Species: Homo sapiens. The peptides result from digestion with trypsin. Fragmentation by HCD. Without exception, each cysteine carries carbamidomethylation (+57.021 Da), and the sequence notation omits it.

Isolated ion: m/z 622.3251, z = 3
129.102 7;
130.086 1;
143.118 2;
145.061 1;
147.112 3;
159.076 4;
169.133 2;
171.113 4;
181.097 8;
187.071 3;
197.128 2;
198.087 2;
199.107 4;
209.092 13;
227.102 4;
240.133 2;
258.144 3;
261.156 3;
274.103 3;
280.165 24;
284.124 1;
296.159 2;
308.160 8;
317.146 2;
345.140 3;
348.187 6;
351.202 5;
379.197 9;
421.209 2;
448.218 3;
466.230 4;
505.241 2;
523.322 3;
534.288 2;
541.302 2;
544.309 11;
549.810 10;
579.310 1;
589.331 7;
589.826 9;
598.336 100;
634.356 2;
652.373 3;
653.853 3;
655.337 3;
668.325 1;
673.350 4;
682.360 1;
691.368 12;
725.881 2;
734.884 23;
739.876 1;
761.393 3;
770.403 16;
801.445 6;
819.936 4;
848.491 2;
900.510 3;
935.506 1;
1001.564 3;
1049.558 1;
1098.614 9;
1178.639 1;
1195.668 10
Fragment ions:
147.112 → y1 +K
261.156 → y2 +N
348.187 → y3 +S
544.309 → y5 +PV
673.350 → y6 +E
801.445 → y7 +K
900.510 → y8 +V
1001.564 → y9 +T
1098.614 → y10 +P
549.810 → y10 2+
1195.668 → y11 +P
598.336 → y11 2+
691.368 → y13 2+ +GE
734.884 → y14 2+ +S
770.403 → y15 2+ +A
819.936 → y16 2+ +V
579.310 → y17 3+ +P
227.102 → b2 +EP
129.102 → y1-H2O
130.086 → y1-NH3
655.337 → y6-H2O
541.302 → y10-NH3 2+
1178.639 → y11-NH3
589.331 → y11-H2O 2+
589.826 → y11-NH3 2+
653.853 → y12-H2O 2+
682.360 → y13-H2O 2+
725.881 → y14-H2O 2+
761.393 → y15-H2O 2+
209.092 → b2-H2O
308.160 → b3-H2O
379.197 → b4-H2O
466.230 → b5-H2O
199.107 → a2
143.118 → int(VA-CO)
145.061 → int(SG)
159.076 → int(AS)
169.133 → int(PV-CO)
171.113 → int(VA)
187.071 → int(GE)
197.128 → int(PV)
240.133 → int(KE-H2O)
258.144 → int(KE)
274.103 → int(SGE)
284.124 → int(GEP)
296.159 → int(PPT)
345.140 → int(ASGE)
523.322 → int(PPTVK)
Candidate sequences:
1. EPVASGEPPTVKEPVSNK	0.99
PTMs: none
Chemical formula: C81H133N21O29
Calculated monoisotopic mass: 1863.9578 Da
Mass error: -2.3 ppm
Backbone bonds with an ion: 15 of 17
Protein match: Beta-taxilin (TXLNB, Q8N3L3)
Residues: 112-129
Precursor neutral mass: 1863.953 Da
Order taken from the database: G6-E7, P14-V15